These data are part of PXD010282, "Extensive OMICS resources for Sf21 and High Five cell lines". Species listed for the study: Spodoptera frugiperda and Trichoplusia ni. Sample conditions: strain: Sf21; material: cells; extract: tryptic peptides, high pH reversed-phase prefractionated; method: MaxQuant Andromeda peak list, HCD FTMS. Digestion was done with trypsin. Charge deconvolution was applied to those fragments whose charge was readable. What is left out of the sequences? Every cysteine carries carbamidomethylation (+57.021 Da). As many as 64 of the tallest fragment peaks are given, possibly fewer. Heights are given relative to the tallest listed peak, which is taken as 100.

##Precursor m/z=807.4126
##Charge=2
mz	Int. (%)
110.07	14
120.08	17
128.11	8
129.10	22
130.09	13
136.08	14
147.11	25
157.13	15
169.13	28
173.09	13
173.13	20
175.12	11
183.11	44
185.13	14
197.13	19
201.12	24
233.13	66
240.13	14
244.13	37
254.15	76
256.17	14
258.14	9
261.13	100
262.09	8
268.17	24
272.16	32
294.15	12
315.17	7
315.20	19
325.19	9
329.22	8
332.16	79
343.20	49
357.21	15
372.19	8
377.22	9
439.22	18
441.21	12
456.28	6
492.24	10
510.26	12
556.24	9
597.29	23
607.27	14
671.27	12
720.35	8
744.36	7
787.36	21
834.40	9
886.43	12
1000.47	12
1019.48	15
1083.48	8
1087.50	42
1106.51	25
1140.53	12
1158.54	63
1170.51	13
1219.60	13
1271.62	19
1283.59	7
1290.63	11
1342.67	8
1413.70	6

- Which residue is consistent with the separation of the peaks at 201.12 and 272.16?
  For a gap of 71.04, the match is alanine (A), with residue mass 71.04.

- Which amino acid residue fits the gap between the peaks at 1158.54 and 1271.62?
  Difference 113.08, in line with leucine or isoleucine (L/I) (residue mass 113.08).

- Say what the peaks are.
  147.11 [y1 +K]; 439.22 [y3 +YE]; 510.26 [y4 +A]; 597.29 [y5 +S]; 787.36 [y6 +W[+3.9949]]; 886.43 [y7 +V]; 1000.47 [y8 +N]; 1087.50 [y9 +S]; 1158.54 [y10 +A]; 1271.62 [y11 +I]; 1342.67 [y12 +A]; 1413.70 [y13 +A]; 201.12 [b2 +VT]; 272.16 [b3 +A]; 343.20 [b4 +A]; 456.28 [b5 +I]; 129.10 [y1-H2O]; 130.09 [y1-NH3]; 258.14 [y2-H2O]; 492.24 [y4-H2O]; 1140.53 [y10-H2O]; 183.11 [b2-H2O]; 254.15 [b3-H2O]; 325.19 [b4-H2O]; 173.13 [a2]; 315.20 [a4]; 157.13 [internal AI-CO]; 173.09 [internal TA]; 185.13 [internal AI]; 244.13 [internal TAA]; 256.17 [internal AAI]; 357.21 [internal TAAI]; 372.19 [internal ASNV]; 136.08 [imm Y]

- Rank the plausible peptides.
  VTAAIASNVW[+3.9949]SAYEK (confidence 0.90)

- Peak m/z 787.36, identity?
  The ion at m/z 787.36 is y6, corresponding to the last 6 residues (WSAYEK), charge 1+.

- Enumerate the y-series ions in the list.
  y1, y3, y4, y5, y6, y7, y8, y9, y10, y11, y12 and y13.